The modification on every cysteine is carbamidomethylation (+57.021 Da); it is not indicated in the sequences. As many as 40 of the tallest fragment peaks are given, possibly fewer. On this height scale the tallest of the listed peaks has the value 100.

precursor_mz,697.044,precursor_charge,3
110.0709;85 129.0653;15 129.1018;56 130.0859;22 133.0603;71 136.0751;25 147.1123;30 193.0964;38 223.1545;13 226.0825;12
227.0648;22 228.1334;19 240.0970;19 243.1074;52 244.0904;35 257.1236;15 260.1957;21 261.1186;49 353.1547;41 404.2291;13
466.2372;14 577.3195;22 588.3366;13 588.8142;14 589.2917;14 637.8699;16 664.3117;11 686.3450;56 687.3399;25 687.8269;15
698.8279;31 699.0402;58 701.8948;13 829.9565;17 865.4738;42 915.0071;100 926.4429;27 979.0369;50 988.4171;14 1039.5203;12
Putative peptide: KRPAPQQIQQVQQQAVQN [good, 90%]
Molecular formula: C88H149N31O28 | Monoisotopic mass: 2088.1188 Da | Matched intensity: 40% | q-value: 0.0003 | Source protein: SWI/SNF-related matrix-associated actin-dependent regulator of chromatin subfamily D member 1 (SMARCD1, Q96GM5) | Residues: 101-118 | Taxon: Homo sapiens | Peptide ends: one end was not made by the enzyme
What each peak is: y1+ +N = 133.0603, y2+ +Q = 261.1186, y6+ = 687.3399, b10++ = 588.3366, b11++ +V = 637.8699, b12++ +Q = 701.8948, b14++ +QQ = 829.9565, b15++ +A = 865.4738, b16++ +V = 915.0071, b17++ +Q = 979.0369, y2-H2O+ = 243.1074, y2-NH3+ = 244.0904

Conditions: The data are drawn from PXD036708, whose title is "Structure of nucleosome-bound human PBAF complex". Organism(s): Homo sapiens. The proteins were cleaved with trypsin. Run on Q Exactive, fragmented with HCD.